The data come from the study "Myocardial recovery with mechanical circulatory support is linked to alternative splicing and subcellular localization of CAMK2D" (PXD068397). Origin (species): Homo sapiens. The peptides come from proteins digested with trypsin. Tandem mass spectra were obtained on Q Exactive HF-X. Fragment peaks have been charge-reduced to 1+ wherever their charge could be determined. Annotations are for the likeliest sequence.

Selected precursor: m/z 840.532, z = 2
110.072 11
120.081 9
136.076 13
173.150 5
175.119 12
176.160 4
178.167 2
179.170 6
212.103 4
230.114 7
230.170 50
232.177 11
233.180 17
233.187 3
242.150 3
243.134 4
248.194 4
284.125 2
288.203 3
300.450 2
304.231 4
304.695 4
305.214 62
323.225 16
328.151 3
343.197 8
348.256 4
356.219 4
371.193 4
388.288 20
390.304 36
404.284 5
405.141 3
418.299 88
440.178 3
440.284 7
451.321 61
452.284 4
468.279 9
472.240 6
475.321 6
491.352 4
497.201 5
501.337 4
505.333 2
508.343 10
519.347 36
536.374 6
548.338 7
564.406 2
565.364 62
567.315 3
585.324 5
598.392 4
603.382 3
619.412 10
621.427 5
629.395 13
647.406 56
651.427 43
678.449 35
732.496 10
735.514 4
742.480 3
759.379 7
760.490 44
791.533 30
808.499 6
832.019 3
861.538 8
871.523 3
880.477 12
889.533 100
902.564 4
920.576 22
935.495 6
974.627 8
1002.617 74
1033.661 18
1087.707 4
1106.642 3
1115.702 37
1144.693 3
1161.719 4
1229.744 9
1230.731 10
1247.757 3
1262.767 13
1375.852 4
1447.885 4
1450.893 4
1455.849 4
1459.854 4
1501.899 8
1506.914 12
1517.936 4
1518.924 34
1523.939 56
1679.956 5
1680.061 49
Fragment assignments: y1+ at 451.321; y2+ at 565.364; y3+ at 678.449; y4+ at 791.533; y5+ at 920.576; y6+ at 1033.661; y7+ at 1161.719; y8+ at 1262.767; b1+ at 418.299; b2+ at 519.347; b3+ at 647.406; b4+ at 760.490; b5+ at 889.533; b6+ at 1002.617; b7+ at 1115.702; b8+ at 1229.744; y2-NH3+ at 548.338; y5-H2O+ at 902.564; y7-NH3+ at 1144.693; b2-H2O+ at 501.337; b3-H2O+ at 629.395; b4-H2O+ at 742.480; b5-H2O+ at 871.523; a1+ at 390.304; a2+ at 491.352; a3+ at 619.412; a4+ at 732.496; a5+ at 861.538; a6+ at 974.627; a7+ at 1087.707; precursor-NH3++ at 832.019; precursor+ at 1680.061; internal TQ-H2O at 212.103; internal TQ at 230.114; internal QL at 242.150; internal LE at 243.134; internal TQL at 343.197; internal LEL at 356.219; internal QLE at 371.193; internal TQLE at 472.240; tag ion at 305.214
Suggested sequence: [+304.2071]-LTQLELINK[+304.2071]
Certainty: 99%
Bond coverage: 8 of 8 | Neutral mass: 1679.049 Da | Residues the ladder does not order: none